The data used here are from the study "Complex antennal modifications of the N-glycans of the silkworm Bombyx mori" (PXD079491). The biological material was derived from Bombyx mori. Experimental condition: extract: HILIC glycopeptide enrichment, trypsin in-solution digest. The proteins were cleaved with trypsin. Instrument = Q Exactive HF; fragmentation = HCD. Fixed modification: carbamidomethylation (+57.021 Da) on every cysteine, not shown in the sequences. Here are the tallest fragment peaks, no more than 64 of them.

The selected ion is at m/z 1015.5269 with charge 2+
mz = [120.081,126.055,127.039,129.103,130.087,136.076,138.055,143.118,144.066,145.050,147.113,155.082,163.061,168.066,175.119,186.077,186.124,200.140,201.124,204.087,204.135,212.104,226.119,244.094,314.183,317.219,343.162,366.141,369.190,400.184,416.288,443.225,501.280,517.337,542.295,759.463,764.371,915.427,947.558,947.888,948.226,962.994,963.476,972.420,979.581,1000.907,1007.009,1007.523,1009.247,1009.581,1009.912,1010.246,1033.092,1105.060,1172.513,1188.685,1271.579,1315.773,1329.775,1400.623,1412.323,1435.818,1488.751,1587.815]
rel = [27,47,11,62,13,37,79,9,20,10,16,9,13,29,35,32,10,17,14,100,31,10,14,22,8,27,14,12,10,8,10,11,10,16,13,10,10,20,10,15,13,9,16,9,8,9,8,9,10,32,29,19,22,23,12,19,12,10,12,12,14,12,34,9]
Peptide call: AKNEVGEDEAEVEITVLGK
Confidence in the match: confident
Precursor error: +8.7 ppm
Backbone bonds with an ion: 12 of 18
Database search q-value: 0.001
Order not fixed by the main ion series: A1-K2, G6-E11
Peak assignments:
- 129.103: y1-H2O
- 130.087: y1-NH3
- 147.113: y1
- 186.124: y2-H2O
- 200.140: b2
- 204.135: y2
- 314.183: b3
- 317.219: y3
- 343.162: NEV internal
- 400.184: NEVG internal
- 416.288: y4
- 443.225: b4
- 517.337: y5
- 542.295: b5
- 759.463: y7
- 1007.009: p-NH3^2+
- 1172.513: b11
- 1271.579: b12
- 1400.623: b13
- 1488.751: y14
- 1587.815: y15